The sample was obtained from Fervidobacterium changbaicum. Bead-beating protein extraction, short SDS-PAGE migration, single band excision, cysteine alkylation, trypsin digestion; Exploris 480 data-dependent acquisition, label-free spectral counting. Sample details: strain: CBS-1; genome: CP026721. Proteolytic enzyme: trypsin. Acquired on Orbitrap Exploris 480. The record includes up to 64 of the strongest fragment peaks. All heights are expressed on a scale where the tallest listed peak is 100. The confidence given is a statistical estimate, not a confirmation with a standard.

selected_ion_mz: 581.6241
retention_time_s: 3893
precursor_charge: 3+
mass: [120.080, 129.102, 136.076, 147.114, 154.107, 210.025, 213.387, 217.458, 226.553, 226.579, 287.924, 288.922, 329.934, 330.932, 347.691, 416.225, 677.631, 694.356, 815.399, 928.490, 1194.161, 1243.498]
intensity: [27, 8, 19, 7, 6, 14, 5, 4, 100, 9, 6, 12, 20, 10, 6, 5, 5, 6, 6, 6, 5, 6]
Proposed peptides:
#1 FPVHVNYAFMTSTTK - 60%
Peak identities: 120.08 -> F immonium, 129.10 -> y1-H2O, 136.08 -> Y immonium, 147.11 -> y1, 347.69 -> b6²⁺, 694.36 -> b6, 815.40 -> y7